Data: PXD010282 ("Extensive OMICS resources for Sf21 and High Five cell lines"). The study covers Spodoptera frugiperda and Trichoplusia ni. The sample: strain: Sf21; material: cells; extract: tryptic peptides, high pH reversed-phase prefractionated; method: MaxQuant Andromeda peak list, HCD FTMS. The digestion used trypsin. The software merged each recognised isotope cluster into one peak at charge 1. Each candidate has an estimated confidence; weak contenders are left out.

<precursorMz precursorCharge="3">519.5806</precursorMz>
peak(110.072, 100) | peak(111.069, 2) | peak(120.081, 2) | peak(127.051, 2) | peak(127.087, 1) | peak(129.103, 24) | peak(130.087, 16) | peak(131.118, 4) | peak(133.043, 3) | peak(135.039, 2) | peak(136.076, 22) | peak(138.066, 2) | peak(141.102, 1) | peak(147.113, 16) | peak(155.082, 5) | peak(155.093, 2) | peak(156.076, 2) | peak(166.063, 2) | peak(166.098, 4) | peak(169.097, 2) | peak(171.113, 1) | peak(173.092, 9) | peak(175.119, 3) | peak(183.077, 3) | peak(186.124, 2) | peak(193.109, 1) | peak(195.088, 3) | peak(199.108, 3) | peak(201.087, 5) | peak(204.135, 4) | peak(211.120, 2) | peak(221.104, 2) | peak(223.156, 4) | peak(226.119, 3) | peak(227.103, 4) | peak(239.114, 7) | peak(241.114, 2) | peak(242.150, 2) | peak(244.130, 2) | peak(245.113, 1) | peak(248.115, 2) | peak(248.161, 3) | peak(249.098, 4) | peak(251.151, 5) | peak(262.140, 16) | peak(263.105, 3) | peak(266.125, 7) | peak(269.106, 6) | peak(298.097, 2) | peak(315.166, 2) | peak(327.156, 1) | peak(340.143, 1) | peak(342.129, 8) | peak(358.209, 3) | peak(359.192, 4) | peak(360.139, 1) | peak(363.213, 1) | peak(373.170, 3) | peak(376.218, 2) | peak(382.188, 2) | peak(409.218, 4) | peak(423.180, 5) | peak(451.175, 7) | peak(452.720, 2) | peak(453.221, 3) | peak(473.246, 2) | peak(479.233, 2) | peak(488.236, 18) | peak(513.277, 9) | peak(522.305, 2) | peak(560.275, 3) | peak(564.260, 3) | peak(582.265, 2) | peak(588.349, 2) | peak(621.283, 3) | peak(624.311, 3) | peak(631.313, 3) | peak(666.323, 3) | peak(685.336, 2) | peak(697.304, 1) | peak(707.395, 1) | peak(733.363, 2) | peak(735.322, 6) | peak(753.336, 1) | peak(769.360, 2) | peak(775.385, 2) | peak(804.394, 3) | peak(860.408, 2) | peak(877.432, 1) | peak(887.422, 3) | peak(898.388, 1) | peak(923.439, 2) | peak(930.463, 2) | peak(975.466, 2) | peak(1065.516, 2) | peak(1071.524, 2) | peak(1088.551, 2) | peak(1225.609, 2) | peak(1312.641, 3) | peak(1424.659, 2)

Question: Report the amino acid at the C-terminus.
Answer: Lysine, i.e. K.

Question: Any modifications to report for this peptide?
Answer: Modifications to report: none.

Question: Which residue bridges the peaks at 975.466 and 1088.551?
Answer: gap=113.085; residue=leucine or isoleucine (L/I); residue mass=113.084

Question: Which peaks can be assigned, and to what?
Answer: 110.072: imm. H, 129.103: y1-H2O+, 130.087: y1-NH3+, 136.076: imm. Y, 147.113: y1+, 171.113: int(LG), 173.092: a2+, 183.077: b2-H2O+, 201.087: b2+, 223.156: int(HL-CO), 241.114: int(MH-CO), 248.161: y2+, 251.151: int(HL), 266.125: int(QH), 269.106: int(MH), 340.143: int(AMH), 358.209: y3-H2O+, 359.192: y3-NH3+, 376.218: y3+, 451.175: b4-H2O+, 479.233: y8-H2O++, 488.236: y8++, 513.277: y4+, 564.260: b5-H2O+, 621.283: b6-H2O+, 624.311: y5-NH3+, 697.304: b12-NH3++, 735.322: b7-H2O+, 753.336: b7+, 804.394: y6+, 898.388: b8-H2O+, 975.466: y8+, 1071.524: y9-NH3+, 1088.551: y9+, 1225.609: y10+

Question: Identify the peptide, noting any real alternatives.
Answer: {"EAMHLGNYQHQTK": "firm, 99%"}

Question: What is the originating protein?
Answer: SFRICE_004594 (LOC118273048, A0A2H1WNV0, Spodoptera frugiperda), residues 111 to 123.